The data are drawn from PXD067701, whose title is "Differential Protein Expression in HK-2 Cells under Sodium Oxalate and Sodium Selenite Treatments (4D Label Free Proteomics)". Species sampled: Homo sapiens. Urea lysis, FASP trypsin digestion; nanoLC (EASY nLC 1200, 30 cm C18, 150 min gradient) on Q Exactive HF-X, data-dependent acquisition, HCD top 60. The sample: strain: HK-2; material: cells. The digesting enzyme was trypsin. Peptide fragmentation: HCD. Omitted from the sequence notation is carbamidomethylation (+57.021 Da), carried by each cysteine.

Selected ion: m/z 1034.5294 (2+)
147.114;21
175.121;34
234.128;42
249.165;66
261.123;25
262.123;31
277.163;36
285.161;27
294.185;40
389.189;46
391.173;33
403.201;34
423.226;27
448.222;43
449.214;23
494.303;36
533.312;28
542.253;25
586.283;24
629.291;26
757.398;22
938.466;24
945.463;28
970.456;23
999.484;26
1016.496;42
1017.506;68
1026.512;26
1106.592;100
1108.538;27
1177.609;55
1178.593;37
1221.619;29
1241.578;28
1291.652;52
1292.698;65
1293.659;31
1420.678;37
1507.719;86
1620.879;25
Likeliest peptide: YIGNLSENAAPSDLESIFK
Conf.: confident, 99%
Modified residues: none | Precursor error: +13.6 ppm | Cleavages seen: 10 of 18 | From protein: Insulin-like growth factor 2 mRNA-binding protein 3 (IGF2BP3, O00425) | Residues: 5-23 | Neutral mass: 2067.044 Da
Matched peaks: y1 at 147.114, a2 at 249.165, y2 at 294.185, b4 at 448.222, y4 at 494.303, y8 at 938.466, y9-H2O at 1017.506, y10 at 1106.592, y11 at 1177.609, y12 at 1291.652, y13 at 1420.678, y14 at 1507.719